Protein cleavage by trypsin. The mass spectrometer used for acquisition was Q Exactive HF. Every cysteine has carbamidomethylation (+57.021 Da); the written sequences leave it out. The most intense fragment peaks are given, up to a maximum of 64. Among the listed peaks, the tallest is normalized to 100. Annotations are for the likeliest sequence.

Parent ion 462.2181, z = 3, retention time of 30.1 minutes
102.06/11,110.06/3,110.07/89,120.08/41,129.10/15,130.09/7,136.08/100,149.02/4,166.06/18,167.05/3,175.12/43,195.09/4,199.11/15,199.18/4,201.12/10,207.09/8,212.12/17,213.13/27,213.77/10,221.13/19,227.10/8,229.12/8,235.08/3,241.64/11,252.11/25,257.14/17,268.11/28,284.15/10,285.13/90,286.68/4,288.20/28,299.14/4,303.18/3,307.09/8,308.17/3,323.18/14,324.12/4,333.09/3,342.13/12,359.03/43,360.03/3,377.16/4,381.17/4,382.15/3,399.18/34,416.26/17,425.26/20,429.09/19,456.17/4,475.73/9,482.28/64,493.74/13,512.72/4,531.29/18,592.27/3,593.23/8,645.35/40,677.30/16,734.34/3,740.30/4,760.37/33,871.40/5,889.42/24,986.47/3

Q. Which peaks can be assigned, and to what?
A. 136.08: immonium Y; 285.13: b2; 110.07: immonium H; 482.28: y4; 175.12: y1; 120.08: immonium F; 645.35: y5; 399.18: b3; 760.37: y6; 288.20: y2; 213.13: y3 2+; 252.11: int HN; 889.42: y7; 425.26: y3; 257.14: a2; 199.11: int PE-CO; 323.18: y5 2+; 493.74: y8 2+; 342.13: int PED; 241.64: y4 2+; 102.06: immonium E; 227.10: int PE; 871.40: y7-H2O; 195.09: int GH; 381.17: b3-H2O; 324.12: int PED-H2O; 740.30: b6; 382.15: b3-NH3; 986.47: y8

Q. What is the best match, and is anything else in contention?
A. FHNPEDYGHLR (confident, 99%)

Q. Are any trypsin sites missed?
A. Missed cleavages: none.

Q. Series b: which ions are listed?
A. b2, b3 and b6.

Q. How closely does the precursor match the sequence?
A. Since the calculated m/z is 462.2179, the error works out to +0.3 ppm.